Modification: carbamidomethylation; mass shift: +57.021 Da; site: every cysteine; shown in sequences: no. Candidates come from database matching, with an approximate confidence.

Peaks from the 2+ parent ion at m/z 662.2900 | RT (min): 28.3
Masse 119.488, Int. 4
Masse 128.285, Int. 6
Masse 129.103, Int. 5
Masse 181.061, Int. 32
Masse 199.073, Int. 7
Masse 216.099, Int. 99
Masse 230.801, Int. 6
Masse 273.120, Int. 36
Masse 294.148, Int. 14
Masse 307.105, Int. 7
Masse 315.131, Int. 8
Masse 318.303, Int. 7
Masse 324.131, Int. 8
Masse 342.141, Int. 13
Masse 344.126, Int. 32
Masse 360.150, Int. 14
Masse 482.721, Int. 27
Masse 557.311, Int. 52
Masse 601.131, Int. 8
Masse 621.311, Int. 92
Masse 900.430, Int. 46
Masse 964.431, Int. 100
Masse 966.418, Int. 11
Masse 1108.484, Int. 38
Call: SQGSPMDPMVM[Oxidation]K
Chance of being right: 0.85
Close rivals: none of these [0.15]
Modifications: oxidation on M11
Chemical formula: C53H90N14O19S3
Theoretical neutral mass: 1322.5669 Da
Precursor mass error: -1.1 ppm
Intensity explained: 86%
Protein's organism: Homo sapiens
Measured neutral mass: 1322.565 Da
Order taken from the database: S1-Q2, P5-D7, P8-V10, M11-K12
Peak assignments: [(129.103, "y(1)-H2O"), (199.073, "b(2)-NH3"), (216.099, "b(2)"), (273.120, "b(3)"), (294.148, "y(2)"), (342.141, "b(4)-H2O"), (344.126, "internal PMD"), (360.150, "b(4)"), (482.721, "y(8)++"), (557.311, "y(5)-CH4SO"), (621.311, "y(5)"), (900.430, "y(8)-CH4SO"), (964.431, "y(8)"), (1108.484, "y(10)")]

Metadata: Species sampled: Homo sapiens. Cleavage enzyme: trypsin. Fragment ions were generated by HCD.